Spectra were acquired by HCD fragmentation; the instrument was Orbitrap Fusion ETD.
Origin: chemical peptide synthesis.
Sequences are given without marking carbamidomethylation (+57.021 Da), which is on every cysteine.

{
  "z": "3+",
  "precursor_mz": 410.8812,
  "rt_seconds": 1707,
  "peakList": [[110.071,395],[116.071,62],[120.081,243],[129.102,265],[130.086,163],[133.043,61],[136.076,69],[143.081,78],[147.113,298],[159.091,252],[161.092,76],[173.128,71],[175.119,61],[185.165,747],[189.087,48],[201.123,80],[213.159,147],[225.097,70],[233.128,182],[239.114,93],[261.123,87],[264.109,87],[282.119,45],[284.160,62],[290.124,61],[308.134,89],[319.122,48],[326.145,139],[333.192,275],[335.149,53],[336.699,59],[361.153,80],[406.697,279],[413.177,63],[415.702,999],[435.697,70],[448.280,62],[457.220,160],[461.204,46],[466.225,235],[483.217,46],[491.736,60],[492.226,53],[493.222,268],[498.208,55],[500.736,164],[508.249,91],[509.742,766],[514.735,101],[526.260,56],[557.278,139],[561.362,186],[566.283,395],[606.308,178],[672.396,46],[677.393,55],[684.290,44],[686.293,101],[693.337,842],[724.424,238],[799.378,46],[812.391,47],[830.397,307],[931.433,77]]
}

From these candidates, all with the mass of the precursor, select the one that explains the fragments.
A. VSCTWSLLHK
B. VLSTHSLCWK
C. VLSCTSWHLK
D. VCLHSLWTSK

Pick B, VLSTHSLCWK.

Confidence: firm
Labelled peaks:
415.702,y6^2
693.337,y5
509.742,y8^2
185.165,a2
110.071,imm(H)
566.283,y9^2
830.397,y6
147.113,y1
406.697,y6-18^2
333.192,y2
493.222,y3
129.102,y1-18
159.091,imm(W)
466.225,y7^2
606.308,y4
500.736,y8-18^2
130.086,y1-17
457.220,y7-18^2
213.159,b2
557.278,y9-18^2
326.145,STH internal
239.114,TH internal
308.134,STH-18 internal
361.153,SLC internal
201.123,LS internal
161.092,ST-28 internal
173.128,LS-28 internal
225.097,HS internal
413.177,STHS internal
133.043,imm(C(cam))
498.208,HSLC internal
189.087,ST internal
812.391,y6-18